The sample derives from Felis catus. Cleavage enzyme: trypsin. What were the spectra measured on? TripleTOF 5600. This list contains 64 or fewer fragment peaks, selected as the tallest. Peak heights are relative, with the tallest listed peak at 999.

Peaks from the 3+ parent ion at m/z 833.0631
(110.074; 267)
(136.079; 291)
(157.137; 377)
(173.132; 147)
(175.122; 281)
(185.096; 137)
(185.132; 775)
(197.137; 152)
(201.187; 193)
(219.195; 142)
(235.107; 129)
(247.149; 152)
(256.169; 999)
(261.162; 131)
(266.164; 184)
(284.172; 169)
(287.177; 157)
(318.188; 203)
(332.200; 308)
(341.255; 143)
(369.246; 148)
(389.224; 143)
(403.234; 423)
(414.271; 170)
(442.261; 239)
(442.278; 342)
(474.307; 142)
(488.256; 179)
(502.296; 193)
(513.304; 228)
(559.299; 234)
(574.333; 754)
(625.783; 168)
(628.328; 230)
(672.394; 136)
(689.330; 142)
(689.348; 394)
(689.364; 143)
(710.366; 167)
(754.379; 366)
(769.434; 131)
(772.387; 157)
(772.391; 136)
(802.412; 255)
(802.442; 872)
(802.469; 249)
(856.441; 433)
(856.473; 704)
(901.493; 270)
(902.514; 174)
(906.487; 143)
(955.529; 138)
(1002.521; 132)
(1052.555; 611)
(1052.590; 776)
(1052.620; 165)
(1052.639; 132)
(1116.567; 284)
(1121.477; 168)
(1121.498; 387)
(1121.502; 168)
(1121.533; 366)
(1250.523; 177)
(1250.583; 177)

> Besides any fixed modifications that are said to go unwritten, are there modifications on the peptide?
Yes, namely an iTRAQ 8-plex tag on the N-terminus.

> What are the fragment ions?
[(175.122, "y1"), (574.333, "y5"), (689.364, "y6"), (802.442, "y7"), (901.493, "y8"), (442.278, "b1"), (513.304, "b2"), (628.328, "b3"), (772.391, "b5"), (1121.502, "b8"), (1250.583, "b9"), (625.783, "b9++"), (442.261, "y8-H2O++"), (754.379, "b5-H2O"), (414.271, "a1"), (110.074, "imm H")]

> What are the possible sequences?
[iTRAQ8plex]-HADGSFSDEMNTVLDNLATR
P(correct): 0.99